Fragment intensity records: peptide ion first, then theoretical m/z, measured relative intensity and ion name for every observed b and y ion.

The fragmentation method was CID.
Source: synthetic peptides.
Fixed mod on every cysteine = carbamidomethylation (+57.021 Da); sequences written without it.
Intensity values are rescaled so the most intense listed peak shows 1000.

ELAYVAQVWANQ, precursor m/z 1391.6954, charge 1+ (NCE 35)
518.236 (60) "y4"
576.303 (50) "b5"
617.304 (67) "y5"
647.340 (63) "b6"
745.363 (231) "y6"
775.398 (313) "b7"
816.400 (121) "y7"
874.467 (1000) "b8"
915.468 (91) "y8"
1060.546 (789) "b9"
1078.532 (93) "y9"
1131.583 (854) "b10"
1149.569 (35) "y10"
1245.626 (550) "b11"
1262.653 (58) "y11"

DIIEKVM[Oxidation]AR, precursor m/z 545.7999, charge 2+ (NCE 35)
175.119 (25) "y1"
229.118 (231) "b2"
246.156 (46) "y2"
310.681 (86) "y5++"
342.202 (140) "b3"
375.202 (69) "y6++"
393.191 (173) "y3"
423.225 (36) "b7++"
431.744 (1000) "y7++"
471.245 (107) "b4"
488.286 (497) "y8++"
492.260 (485) "y4"
599.340 (18) "b5"
620.355 (447) "y5"
698.408 (79) "b6"
749.397 (614) "y6"
845.444 (53) "b7"
862.482 (203) "y7"
916.481 (17) "b8"

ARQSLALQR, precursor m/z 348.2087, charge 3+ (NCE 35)
152.092 (3) "y2++"
175.119 (35) "y1"
178.606 (1) "b3++"
208.634 (173) "y3++"
222.122 (22) "b4++"
228.146 (14) "b2"
244.153 (399) "y4++"
278.664 (576) "b5++"
300.695 (59) "y5++"
303.178 (283) "y2"
314.182 (451) "b6++"
344.211 (1) "y6++"
356.204 (19) "b3"
370.724 (274) "b7++"
408.240 (7) "y7++"
416.262 (747) "y3"
434.754 (43) "b8++"
443.236 (111) "b4"
486.291 (3) "y8++"
487.299 (1000) "y4"
556.320 (273) "b5"
600.383 (11) "y5"
627.357 (138) "b6"
687.415 (1) "y6"
740.441 (4) "b7"

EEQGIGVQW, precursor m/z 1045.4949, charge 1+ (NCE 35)
333.156 (65) "y2"
387.151 (43) "b3"
432.224 (18) "y3"
444.173 (10) "b4"
489.246 (94) "y4"
557.257 (261) "b5"
602.330 (124) "y5"
614.278 (81) "b6"
659.351 (270) "y6"
713.346 (1000) "b7"
787.410 (338) "y7"
841.405 (842) "b8"
916.452 (9) "y8"

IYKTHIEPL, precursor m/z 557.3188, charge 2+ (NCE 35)
229.155 (702) "y2"
277.155 (64) "b2"
322.182 (3) "b5++"
355.198 (4) "y6++"
358.197 (45) "y3"
405.250 (23) "b3"
419.245 (43) "y7++"
443.245 (53) "b7++"
471.281 (23) "y4"
491.771 (126) "b8++"
500.777 (174) "y8++"
506.297 (26) "b4"
608.340 (30) "y5"
643.356 (83) "b5"
709.388 (127) "y6"
756.440 (235) "b6"
837.483 (347) "y7"
885.483 (1000) "b7"
982.536 (5) "b8"
1000.546 (59) "y8"

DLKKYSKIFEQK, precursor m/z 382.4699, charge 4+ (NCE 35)
138.089 (22) "y2++"
147.113 (82) "y1"
162.441 (1) "b4+++"
179.110 (1) "b3++"
216.795 (4) "b5+++"
229.118 (73) "b2"
243.158 (17) "b4++"
264.825 (2) "y6+++"
275.171 (123) "y2"
276.145 (60) "y4++"
288.504 (10) "b7+++"
293.836 (13) "y7+++"
324.689 (51) "b5++"
326.199 (16) "b8+++"
332.687 (89) "y5++"
348.190 (329) "y8+++"
357.213 (37) "b3"
368.205 (42) "b6++"
375.222 (88) "b9+++"
390.889 (49) "y9+++"
396.734 (68) "y6++"
404.214 (66) "y3"
418.236 (142) "b10+++"
432.253 (139) "b7++"
433.587 (1000) "y10+++"
440.250 (401) "y7++"
460.922 (198) "b11+++"
471.282 (442) "y11+++"
485.308 (68) "b4"
488.795 (49) "b8++"
521.782 (363) "y8++"
551.282 (202) "y4"
562.329 (24) "b9++"
585.830 (158) "y9++"
626.850 (120) "b10++"
648.372 (13) "b5"
649.877 (46) "y10++"
664.366 (79) "y5"
690.880 (3) "b11++"
735.404 (4) "b6"
792.461 (5) "y6"
863.499 (2) "b7"
879.493 (3) "y7"
1042.557 (1) "y8"

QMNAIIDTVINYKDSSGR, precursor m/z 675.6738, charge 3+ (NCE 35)
232.140 (8) "y2"
260.106 (20) "b2"
261.119 (4) "y5++"
319.172 (5) "y3"
325.167 (6) "y6++"
374.149 (16) "b3"
406.204 (101) "y4"
445.186 (9) "b4"
463.720 (64) "y8++"
520.262 (71) "y9++"
521.231 (83) "y5"
558.270 (17) "b5"
569.796 (40) "y10++"
620.320 (110) "y11++"
649.326 (48) "y6"
671.354 (3) "b6"
677.833 (4) "y12++"
734.376 (1000) "y13++"
752.895 (6) "b13++"
786.381 (3) "b7"
790.918 (479) "y14++"
810.409 (4) "b14++"
812.390 (51) "y7"
826.436 (118) "y15++"
883.458 (431) "y16++"
887.429 (2) "b8"
925.951 (24) "b17++"
926.433 (80) "y8"
948.978 (34) "y17++"
986.498 (2) "b9"
1039.517 (35) "y9"
1099.582 (1) "b10"
1138.585 (3) "y10"
1239.633 (2) "y11"
1354.660 (4) "y12"
1467.744 (1) "y13"

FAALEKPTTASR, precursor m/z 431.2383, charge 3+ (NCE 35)
131.579 (1) "y2++"
167.098 (3) "y3++"
175.119 (10) "y1"
217.622 (12) "y4++"
219.113 (1000) "b2"
262.151 (23) "y2"
268.145 (3) "y5++"
290.150 (284) "b3"
316.672 (115) "y6++"
330.689 (11) "b6++"
333.188 (42) "y3"
379.216 (13) "b7++"
380.719 (144) "y7++"
403.234 (139) "b4"
434.236 (12) "y4"
445.241 (620) "y8++"
480.263 (62) "b9++"
515.782 (14) "b10++"
532.277 (57) "b5"
535.283 (1) "y5"
559.298 (3) "b11++"
572.820 (544) "y11++"
632.336 (180) "y6"
660.372 (24) "b6"
757.424 (1) "b7"
760.431 (10) "y7"
858.472 (8) "b8"
889.474 (5) "y8"
959.520 (1) "b9"
1002.558 (1) "y9"
1030.557 (1) "b10"